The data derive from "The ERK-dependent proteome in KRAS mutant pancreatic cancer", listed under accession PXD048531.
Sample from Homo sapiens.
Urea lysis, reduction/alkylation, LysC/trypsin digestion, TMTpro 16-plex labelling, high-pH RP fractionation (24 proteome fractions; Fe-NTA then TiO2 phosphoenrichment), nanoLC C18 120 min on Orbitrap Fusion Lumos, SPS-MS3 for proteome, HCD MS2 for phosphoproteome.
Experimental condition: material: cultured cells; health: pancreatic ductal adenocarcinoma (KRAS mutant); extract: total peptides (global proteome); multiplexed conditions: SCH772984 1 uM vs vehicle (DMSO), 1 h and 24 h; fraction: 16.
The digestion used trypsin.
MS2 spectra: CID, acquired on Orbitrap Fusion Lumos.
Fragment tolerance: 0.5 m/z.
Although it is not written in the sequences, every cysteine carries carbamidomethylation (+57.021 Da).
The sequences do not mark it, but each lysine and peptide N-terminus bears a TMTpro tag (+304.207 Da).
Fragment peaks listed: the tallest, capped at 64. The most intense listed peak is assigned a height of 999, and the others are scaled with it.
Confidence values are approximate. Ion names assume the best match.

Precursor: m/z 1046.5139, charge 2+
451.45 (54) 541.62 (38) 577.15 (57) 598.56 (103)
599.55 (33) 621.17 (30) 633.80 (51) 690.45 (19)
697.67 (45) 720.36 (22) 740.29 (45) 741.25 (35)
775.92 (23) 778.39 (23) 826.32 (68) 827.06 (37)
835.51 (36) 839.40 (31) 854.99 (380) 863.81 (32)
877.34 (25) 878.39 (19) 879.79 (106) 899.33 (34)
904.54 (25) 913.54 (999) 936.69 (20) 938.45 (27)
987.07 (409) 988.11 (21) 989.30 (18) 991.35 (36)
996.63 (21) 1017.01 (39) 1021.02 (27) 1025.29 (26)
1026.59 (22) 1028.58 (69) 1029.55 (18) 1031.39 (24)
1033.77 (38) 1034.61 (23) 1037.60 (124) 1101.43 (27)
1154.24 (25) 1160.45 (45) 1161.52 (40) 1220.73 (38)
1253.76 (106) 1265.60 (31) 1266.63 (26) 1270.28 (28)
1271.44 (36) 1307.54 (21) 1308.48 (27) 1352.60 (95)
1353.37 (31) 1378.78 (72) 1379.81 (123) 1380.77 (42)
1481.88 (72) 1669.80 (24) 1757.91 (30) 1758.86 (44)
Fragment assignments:
- y(7), 740.29
- y(8) +V, 839.40
- y(9) +V, 938.45
- b(7), 991.35
- b(9) +YV, 1253.76
- b(10) +V, 1352.60
- b(11) +E, 1481.88
- b(13) +ST, 1669.80
- precursor-18^2, 1037.60
Suggested sequence: WGDAGAEYVVESTGVFT, highly likely
Molecular formula: C89[13C]7H139N19[15N]2O31
Error: +0.5 ppm
Matched intensity: 13%
From protein: Glyceraldehyde-3-phosphate dehydrogenase (GAPDH, P04406)
Organism: Homo sapiens
Precursor neutral mass: 2091.013 Da
Cleavage: one end was not made by the enzyme